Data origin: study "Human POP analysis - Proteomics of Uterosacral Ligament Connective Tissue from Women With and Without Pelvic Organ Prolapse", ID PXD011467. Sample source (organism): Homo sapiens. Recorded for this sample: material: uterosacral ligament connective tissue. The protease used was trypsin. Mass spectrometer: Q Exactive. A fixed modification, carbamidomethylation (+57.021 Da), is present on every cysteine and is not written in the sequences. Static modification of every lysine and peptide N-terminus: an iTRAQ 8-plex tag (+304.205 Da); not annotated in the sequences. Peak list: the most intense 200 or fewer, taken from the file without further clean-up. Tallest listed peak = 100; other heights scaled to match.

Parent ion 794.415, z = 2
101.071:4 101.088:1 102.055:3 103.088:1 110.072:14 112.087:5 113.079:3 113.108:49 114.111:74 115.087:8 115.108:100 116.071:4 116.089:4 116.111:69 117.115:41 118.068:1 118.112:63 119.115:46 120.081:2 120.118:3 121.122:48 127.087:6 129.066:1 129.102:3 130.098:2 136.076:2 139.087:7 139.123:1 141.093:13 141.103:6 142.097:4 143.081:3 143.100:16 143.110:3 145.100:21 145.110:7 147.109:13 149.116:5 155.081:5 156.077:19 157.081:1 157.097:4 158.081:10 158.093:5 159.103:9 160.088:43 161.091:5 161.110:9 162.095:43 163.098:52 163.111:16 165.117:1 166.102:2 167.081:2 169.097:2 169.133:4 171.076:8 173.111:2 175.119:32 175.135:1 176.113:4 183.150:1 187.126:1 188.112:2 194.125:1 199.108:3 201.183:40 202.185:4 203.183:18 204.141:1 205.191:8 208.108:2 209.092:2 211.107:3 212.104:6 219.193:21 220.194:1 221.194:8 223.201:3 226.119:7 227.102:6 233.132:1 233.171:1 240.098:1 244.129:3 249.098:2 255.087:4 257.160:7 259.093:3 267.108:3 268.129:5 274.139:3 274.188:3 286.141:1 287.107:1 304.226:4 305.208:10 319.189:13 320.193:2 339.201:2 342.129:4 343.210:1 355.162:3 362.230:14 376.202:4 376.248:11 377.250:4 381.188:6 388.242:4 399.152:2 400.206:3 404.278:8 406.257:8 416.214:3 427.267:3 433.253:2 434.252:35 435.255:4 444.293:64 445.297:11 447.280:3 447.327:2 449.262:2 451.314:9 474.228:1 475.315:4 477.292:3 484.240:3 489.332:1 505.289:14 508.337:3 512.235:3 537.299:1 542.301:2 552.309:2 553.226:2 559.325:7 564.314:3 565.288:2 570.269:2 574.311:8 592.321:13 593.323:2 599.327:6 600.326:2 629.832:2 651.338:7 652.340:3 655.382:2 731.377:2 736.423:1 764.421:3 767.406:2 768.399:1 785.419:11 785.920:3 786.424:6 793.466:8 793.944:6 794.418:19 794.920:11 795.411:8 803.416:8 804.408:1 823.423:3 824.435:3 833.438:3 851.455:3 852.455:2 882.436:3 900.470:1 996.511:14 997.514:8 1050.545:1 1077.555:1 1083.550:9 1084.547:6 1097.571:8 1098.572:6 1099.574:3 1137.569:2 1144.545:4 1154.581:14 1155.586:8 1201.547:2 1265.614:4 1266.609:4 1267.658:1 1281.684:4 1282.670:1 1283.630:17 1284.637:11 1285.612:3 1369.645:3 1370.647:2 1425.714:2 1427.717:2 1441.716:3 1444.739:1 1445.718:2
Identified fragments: 175.119: y1 +R; 274.188: y2 +V; 444.293: y4 +GI; 559.325: y5 +D; 785.419: y7 +PE; 996.511: y9 +PN; 1083.550: y10 +S; 1154.581: y11 +A; 434.252: b1 +E; 505.289: b2 +A; 592.321: b3 +S; 803.416: b5 +PN; 900.470: b6 +P; 1144.545: b8 +ED; 1201.547: b9 +G; 158.093: y1-NH3; 257.160: y2-NH3; 427.267: y4-NH3; 542.301: y5-NH3; 767.406: y7-H2O; 768.399: y7-NH3; 882.436: y8-NH3; 1137.569: y11-NH3; 574.311: b3-H2O; 406.257: a1; 477.292: a2; 794.418: parent^2; 286.141: internal DGI; 342.129: internal PED; 399.152: internal PEDG; 512.235: internal PEDGI; 553.226: internal PNPED; 102.055: E immonium; 112.087: R-NH3 immonium; 113.108: reporter; 114.111: reporter; 115.108: reporter; 116.111: reporter; 117.115: reporter; 118.112: reporter; 119.115: reporter; 120.118: reporter; 121.122: reporter; 435.255: b1 iso1; 445.297: y4 iso1; 593.323: b3 iso1; 786.424: y7 iso1; 794.920: parent^2 iso1; 997.514: y9 iso1; 1084.547: y10 iso1; 1155.586: y11 iso1
Suggested sequence: EASPNPEDGIVR (99%)
Chemical formula: C60[13C]7H110N19[15N]O24 | Matched intensity: 51% | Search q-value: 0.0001 | Protein: Plexin-B2 (PLXNB2, O15031) | Protein positions: 648-659 | Species: Homo sapiens | Precursor neutral mass: 1586.815 Da